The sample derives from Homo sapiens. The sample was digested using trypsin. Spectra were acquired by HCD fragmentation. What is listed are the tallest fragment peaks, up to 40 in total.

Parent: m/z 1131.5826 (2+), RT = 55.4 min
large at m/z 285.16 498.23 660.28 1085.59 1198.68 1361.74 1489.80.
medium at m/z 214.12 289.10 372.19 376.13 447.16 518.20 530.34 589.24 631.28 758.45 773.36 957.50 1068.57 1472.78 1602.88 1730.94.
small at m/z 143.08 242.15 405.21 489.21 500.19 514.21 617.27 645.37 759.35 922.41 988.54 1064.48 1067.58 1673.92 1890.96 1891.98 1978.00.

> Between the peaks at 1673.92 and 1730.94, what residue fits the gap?
It works out to 57.02, which fits glycine (G) (residue mass 57.02).

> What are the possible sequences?
- [Carbamyl]-VAASC[Carbamidomethyl]GAIQYIPTELDQVRK, 99%

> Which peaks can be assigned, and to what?
  1085.59 y9
  1489.80 y12
  1361.74 y11
  1198.68 y10
  285.16 b3
  660.28 b7
  214.12 b2
  530.34 y4
  1602.88 y13
  372.19 b4
  589.24 b6
  376.13 ASC[Carbamidomethyl]G internal
  1730.94 y15
  1472.78 y12-NH3
  289.10 C[Carbamidomethyl]GA internal
  758.45 y6
  1068.57 y9-NH3
  773.36 b8
  1891.98 y16 isotope
  1064.48 b10
  514.21 b5-H2O
  1067.58 y9-H2O
  645.37 y5
  1673.92 y14
  143.08 b1
  1978.00 y17
  988.54 y8
  405.21 IQY internal
  1890.96 y16
  242.15 IQ internal

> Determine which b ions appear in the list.
b1, b2, b3, b4, b6, b7, b8 and b10.

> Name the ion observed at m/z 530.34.
m/z 530.34: y4, the last 4 residues (QVRK), charge 1+.

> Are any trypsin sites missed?
1 (after R19).

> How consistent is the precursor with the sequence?
Theoretical m/z = 1131.5810, thus error = +1.4 ppm.